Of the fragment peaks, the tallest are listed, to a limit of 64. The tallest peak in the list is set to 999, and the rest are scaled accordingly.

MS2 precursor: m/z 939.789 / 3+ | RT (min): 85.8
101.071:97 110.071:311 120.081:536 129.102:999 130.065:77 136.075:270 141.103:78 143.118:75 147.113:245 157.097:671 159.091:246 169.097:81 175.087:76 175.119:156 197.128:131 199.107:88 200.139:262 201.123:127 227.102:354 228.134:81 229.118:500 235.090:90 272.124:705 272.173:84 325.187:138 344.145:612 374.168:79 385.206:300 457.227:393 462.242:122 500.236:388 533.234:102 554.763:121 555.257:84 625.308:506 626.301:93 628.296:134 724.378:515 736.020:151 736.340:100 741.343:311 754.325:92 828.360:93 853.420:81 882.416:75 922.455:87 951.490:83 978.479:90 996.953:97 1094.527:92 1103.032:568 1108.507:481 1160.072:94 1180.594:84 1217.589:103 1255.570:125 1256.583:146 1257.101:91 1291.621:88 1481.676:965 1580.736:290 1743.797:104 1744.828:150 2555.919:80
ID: [Carbamyl]-LDLDIPVQHYVPEFPEKEYEGEK - 99%
PTMs: carbamylation on the N-terminus
Formula: C129H189N29O42
Theoretical neutral mass: 2816.3545 Da
Cleavages seen: 13 of 22
From protein: Serine beta-lactamase-like protein LACTB, mitochondrial (LACTB, P83111)
Measured neutral mass: 2816.345 Da
Fragment matches: 129.102 (a1), 1481.676 (y12), 272.124 (b2), 157.097 (b1), 344.145 (DLD internal), 1103.032 (y18++), 120.081 (immonium F), 724.378 (PVQHYV internal), 625.308 (PVQHY internal), 229.118 (DL internal), 1108.507 (y9), 457.227 (DLDI internal), 500.236 (b4), 227.102 (PE internal), 110.071 (immonium H), 741.343 (y12++), 385.206 (b3), 1580.736 (y13), 136.075 (immonium Y), 200.139 (VQ-CO internal), 147.113 (y1), 1256.583 (y10 M+1), 325.187 (PVQ internal), 628.296 (y10++), 197.128 (PV internal), 201.123 (DL-CO internal), 1255.570 (y10), 462.242 (PVQH internal), 554.763 (y9++), 1743.797 (y14), 101.071 (immonium Q), 754.325 (y6), 1094.527 (y18-NH3++), 199.107 (PE-CO internal), 228.134 (VQ internal), 374.168 (PEF internal), 882.416 (y7)

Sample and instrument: The sample was sourced from Homo sapiens. Sample details: material: liver tissue; method: LC-MS/MS, Q Exactive HF. Enzymatic digestion was performed using trypsin. The fragmentation method was HCD.